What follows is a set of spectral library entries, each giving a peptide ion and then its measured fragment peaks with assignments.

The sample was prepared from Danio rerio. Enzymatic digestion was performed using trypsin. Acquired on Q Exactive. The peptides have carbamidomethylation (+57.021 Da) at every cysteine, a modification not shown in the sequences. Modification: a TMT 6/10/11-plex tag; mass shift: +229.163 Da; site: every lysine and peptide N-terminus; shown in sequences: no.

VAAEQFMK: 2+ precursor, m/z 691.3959
> 100.098 0.03
> 101.072 0.03 = imm. Q
> 102.055 0.03 = imm. E
> 104.053 0.02 = imm. M
> 110.072 0.38
> 112.088 0.04
> 114.994 0.02
> 120.081 0.07 = imm. F
> 136.076 0.24
> 158.130 0.03
> 173.150 0.04
> 175.119 0.10
> 175.156 0.03
> 186.153 0.03
> 188.160 0.04
> 221.374 0.02
> 230.170 1.00 = cleaved tag
> 248.181 0.11
> 301.244 0.12 = a1
> 329.147 0.03 = internal AEQ
> 329.239 0.11 = b1
> 343.255 0.04
> 348.167 0.03
> 350.196 0.03
> 358.229 0.03
> 359.213 0.03
> 376.276 0.35 = y1
> 400.277 0.12 = b2
> 437.278 0.03
> 445.262 0.05
> 457.297 0.13
> 471.314 0.04 = b3
> 473.329 0.03
> 507.316 0.09 = y2
> 528.372 0.08
> 534.305 0.03
> 550.341 0.04
> 556.366 0.10
> 572.361 0.04 = a4
> 600.357 0.08 = b4
> 654.386 0.08 = y3
> 719.431 0.04
> 728.414 0.09 = b5
> 875.483 0.05 = b6
> 982.528 0.03 = y6
> 1053.559 0.03 = y7
> 1225.671 0.04
> 1226.670 0.10
Probability correct: 0.99

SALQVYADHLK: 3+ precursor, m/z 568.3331
> 110.072 0.61 = imm. H
> 136.076 0.66 = imm. Y
> 230.171 0.80 = cleaved tag
> 317.204 0.20 = b1
> 376.277 0.81 = y1
> 388.240 0.30 = b2
> 489.361 0.26 = y2
> 501.324 0.66 = b3
> 629.384 1.00 = b4
> 728.449 0.32 = b5
> 1069.550 0.21
> 1638.563 0.22
Probability correct: 0.99